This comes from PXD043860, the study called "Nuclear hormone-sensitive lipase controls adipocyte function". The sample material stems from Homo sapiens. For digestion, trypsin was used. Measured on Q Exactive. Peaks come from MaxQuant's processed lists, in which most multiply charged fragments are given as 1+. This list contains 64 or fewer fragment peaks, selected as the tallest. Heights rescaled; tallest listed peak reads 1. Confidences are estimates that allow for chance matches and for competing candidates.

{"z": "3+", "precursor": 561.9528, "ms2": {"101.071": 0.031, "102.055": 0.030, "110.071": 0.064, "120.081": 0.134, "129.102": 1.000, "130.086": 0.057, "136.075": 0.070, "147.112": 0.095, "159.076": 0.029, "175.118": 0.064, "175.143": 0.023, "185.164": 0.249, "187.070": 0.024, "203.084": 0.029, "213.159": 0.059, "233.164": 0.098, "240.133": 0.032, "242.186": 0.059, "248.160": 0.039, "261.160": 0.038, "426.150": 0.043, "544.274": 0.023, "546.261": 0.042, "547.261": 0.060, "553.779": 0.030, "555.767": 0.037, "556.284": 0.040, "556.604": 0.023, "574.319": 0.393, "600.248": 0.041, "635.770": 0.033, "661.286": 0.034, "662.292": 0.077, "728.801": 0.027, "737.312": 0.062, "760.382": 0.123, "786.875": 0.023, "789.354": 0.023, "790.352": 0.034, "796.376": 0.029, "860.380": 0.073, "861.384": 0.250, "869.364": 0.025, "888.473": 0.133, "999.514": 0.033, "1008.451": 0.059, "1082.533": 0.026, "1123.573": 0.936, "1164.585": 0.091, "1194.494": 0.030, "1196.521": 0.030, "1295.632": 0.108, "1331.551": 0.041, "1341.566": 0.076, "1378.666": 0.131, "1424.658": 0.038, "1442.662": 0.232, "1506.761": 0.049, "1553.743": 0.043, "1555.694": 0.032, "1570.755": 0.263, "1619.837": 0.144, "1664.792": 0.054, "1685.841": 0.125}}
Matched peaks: 147.11 -> y1, 248.16 -> y2, 574.32 -> y5, 760.38 -> y7, 888.47 -> y8, 1164.59 -> y10, 1295.63 -> y11, 1442.66 -> y12, 1570.76 -> y13, 242.19 -> b2, 796.38 -> b6, 555.77 -> b9^2+, 129.10 -> y1-H2O, 130.09 -> y1-NH3, 999.51 -> y9-H2O, 1378.67 -> y12-CH4SO, 1424.66 -> y12-H2O, 1506.76 -> y13-CH4SO, 1553.74 -> y13-NH3, 426.15 -> int(M[Oxidation]MF), 101.07 -> imm. Q, 102.06 -> imm. E, 120.08 -> imm. F
Candidate peptides:
1) LKM[Oxidation]MFEKGEPTQTK: 85%
2) LKMM[Oxidation]FEKGEPTQTK: 15%
The doubt is over which residue is modified.
Elemental formula: C73H122N18O23S2; Calculated mass: 1682.8372 Da; Precursor mass error: -0.4 ppm; Intensity explained: 50%; Cleavages seen: 9 of 13; Protein: LIM domain and actin-binding protein 1 (LIMA1, Q9UHB6); Residues: 197-210; Species: Homo sapiens; Observed mass: 1682.837 Da; Stretches of unproven order: F5-E6, G8-E9, P10-Q12